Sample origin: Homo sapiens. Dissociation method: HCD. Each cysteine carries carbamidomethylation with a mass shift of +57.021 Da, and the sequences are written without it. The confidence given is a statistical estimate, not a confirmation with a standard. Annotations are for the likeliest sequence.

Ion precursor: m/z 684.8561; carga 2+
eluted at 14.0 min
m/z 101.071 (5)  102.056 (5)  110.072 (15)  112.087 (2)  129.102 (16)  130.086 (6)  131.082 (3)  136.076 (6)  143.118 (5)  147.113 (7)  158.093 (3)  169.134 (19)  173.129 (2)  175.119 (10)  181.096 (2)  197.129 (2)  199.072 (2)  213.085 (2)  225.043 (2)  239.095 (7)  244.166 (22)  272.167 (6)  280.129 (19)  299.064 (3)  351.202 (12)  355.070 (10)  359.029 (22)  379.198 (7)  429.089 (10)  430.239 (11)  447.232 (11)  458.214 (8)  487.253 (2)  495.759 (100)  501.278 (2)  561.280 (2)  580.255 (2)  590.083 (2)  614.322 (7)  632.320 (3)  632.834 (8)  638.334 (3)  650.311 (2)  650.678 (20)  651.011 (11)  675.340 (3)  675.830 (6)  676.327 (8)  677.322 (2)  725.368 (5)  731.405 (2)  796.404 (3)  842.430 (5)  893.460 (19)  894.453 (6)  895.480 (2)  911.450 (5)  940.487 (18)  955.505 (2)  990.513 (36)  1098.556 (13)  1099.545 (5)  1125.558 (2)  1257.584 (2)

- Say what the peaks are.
  101.071 is imm. Q | 110.072 is imm. H | 112.087 is imm. R-NH3 | 158.093 is y1-NH3 | 169.134 is internal-PV-CO | 175.119 is y1 | 197.129 is internal-PV | 280.129 is b3 | 351.202 is a4 | 379.198 is b4 | 430.239 is y4 | 447.232 is y9++ | 495.759 is y10++ | 501.278 is y5 | 561.280 is internal-PPASHA | 638.334 is y6 | 725.368 is y7 | 796.404 is y8 | 893.460 is y9 | 990.513 is y10

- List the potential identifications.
  [-17.0265]-QAPVPPASHAPASR 99%

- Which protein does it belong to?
  Protein Daple (CCDC88C, Q9P219), residues 1784 to 1797.

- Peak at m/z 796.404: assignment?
  The annotation at m/z 796.404 is y8, which stands for the last 8 residues (ASHAPASR), charge 1+.